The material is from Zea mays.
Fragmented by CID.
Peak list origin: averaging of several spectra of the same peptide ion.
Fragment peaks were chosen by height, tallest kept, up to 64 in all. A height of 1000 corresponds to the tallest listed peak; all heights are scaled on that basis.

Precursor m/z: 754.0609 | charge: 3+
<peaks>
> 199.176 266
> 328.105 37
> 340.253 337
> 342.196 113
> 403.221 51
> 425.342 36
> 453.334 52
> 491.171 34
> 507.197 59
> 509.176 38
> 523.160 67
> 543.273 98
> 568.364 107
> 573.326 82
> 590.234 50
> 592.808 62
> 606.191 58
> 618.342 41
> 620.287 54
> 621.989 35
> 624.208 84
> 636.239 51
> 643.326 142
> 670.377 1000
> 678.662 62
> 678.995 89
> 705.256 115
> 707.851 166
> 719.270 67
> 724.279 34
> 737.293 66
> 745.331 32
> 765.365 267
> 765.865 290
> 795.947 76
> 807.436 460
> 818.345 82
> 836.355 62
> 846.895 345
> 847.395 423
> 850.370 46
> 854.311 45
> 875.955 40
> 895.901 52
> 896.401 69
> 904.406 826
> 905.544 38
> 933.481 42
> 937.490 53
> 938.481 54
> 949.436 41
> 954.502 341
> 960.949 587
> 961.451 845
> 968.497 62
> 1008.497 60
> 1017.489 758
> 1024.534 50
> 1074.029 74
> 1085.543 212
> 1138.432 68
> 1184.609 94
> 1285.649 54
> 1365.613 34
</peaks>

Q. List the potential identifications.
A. LILLDYDETVMFHPGLLDR
Est. probability: 99%

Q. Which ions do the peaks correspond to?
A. 199.176 is a2; 340.253 is b3; 342.196 is int LLD; 403.221 is y3; 425.342 is a4; 453.334 is b4; 507.197 is int LDYD; 509.176 is int YDET; 523.160 is int DYDE; 543.273 is y9 2+; 568.364 is b5; 573.326 is y5; 592.808 is y10 2+; 643.326 is y11 2+; 670.377 is y6; 678.662 is y17 3+; 678.995 is y17 3+ isotope; 707.851 is y12 2+; 765.365 is y13 2+; 765.865 is y13 2+ isotope; 807.436 is y7; 846.895 is y14 2+; 847.395 is y14 2+ isotope; 895.901 is y15-NH3 2+; 896.401 is y15-NH3 2+ isotope; 904.406 is y15 2+; 954.502 is y8; 960.949 is y16 2+; 961.451 is y16 2+ isotope; 1017.489 is y17 2+; 1074.029 is y18 2+; 1085.543 is y9; 1184.609 is y10; 1285.649 is y11